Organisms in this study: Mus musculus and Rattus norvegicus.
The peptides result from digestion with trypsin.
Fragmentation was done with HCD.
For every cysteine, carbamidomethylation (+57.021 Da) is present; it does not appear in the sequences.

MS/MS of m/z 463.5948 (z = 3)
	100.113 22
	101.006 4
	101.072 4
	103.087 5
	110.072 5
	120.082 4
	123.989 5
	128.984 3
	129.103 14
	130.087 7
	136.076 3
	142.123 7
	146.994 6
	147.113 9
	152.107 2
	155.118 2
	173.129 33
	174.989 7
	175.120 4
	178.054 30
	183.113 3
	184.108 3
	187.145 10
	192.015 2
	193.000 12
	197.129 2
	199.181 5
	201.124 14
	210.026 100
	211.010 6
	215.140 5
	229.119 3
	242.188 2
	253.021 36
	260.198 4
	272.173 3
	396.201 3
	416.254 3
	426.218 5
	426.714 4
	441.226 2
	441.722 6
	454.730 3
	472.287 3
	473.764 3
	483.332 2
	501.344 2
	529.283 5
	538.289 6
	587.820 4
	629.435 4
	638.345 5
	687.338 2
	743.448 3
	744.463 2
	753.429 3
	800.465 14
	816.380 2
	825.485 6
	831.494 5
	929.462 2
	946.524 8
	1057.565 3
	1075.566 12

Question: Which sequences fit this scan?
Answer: ITVEDSDKQLLK
Confidence: near certain

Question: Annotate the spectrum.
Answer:
immonium Q	101.072
y1-H2O	129.103
y1-NH3	130.087
y1	147.113
y3^2	187.145
b2-H2O	197.129
b2	215.140
y2-H2O	242.188
y2	260.198
y7^2	416.254
y8^2	473.764
y4-H2O	483.332
y4	501.344
y9-H2O^2	529.283
y9^2	538.289
y10^2	587.820
y5	629.435
y11^2	638.345
y6	744.463
y7	831.494
y8	946.524
y9-H2O	1057.565
y9	1075.566

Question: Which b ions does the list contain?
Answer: b2.